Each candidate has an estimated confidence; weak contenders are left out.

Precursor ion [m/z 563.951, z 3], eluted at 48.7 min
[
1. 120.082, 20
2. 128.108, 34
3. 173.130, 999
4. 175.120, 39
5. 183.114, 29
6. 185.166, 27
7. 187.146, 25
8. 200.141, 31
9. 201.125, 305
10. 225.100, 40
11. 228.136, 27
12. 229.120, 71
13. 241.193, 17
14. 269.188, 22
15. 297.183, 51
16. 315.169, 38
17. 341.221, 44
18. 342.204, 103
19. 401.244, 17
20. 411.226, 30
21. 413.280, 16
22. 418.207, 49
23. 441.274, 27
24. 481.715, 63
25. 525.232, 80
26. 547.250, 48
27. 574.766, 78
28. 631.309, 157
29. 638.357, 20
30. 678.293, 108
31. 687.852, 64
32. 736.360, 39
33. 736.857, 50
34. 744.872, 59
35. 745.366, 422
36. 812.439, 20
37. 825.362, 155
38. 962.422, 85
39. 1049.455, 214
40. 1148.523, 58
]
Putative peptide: SLN(deam)LLVSHFMENER
Assignment confidence: confident
Formula: C73H116N20O24S; Share of listed intensity explained: 89%; Species: Homo sapiens; Stretches of unproven order: S1-L2, N12-E13
Peak annotations: 120.082 = imm(F); 173.130 = a2; 175.120 = y1; 183.114 = b2-H2O; 201.125 = b2; 225.100 = int SH; 229.120 = int LN(deam); 342.204 = int LN(deam)L; 411.226 = b4-H2O; 413.280 = int LLVS; 418.207 = y3; 441.274 = int N(deam)LLV; 481.715 = y7^2+; 525.232 = y8^2+; 547.250 = y4; 574.766 = y9^2+; 631.309 = y10^2+; 678.293 = y5; 687.852 = y11^2+; 736.360 = y12-H2O^2+; 736.857 = y12-NH3^2+; 745.366 = y12^2+; 825.362 = y6; 962.422 = y7; 1049.455 = y8; 1148.523 = y9

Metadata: The material is from Homo sapiens. Protease: trypsin. Fragmentation by HCD.